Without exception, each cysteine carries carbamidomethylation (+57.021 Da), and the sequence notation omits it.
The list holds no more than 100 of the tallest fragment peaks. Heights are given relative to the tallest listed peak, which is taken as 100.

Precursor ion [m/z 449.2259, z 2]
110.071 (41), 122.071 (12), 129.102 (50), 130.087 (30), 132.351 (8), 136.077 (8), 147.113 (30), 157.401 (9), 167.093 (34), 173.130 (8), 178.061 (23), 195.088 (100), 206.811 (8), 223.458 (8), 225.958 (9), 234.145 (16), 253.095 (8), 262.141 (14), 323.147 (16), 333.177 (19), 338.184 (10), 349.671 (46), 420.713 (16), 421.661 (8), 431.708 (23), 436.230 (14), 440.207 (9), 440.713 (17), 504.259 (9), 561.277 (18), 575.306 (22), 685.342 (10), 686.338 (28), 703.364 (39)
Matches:
1) GHQLEADK - almost certain, 99%
Modifications: none; Chemical formula: C37H60N12O14; Precursor error: +2.3 ppm; Intensity explained: 67%; Backbone bonds with an ion: 7 of 7; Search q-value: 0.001; Order not fixed by the main ion series: none
Fragment annotation: 147.113 y1, 262.141 y2, 333.177 y3, 575.306 y5, 703.364 y6, 420.713 y7++, 195.088 b2, 323.147 b3, 436.230 b4, 129.102 y1-H2O, 130.087 y1-NH3, 685.342 y6-H2O, 686.338 y6-NH3, 167.093 a2, 440.713 p-NH3++, 110.071 imm H

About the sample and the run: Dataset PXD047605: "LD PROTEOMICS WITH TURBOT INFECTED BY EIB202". This one is from Scophthalmus maximus. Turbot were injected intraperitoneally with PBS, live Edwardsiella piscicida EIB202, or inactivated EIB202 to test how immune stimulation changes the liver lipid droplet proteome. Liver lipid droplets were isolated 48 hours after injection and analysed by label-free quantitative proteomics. Sample details: material: liver lipid droplets; time: 48 hours post-injection; treatment: PBS injection (control). Protease for the digest: trypsin. Fragmentation was carried out by HCD, with Q Exactive HF as the instrument.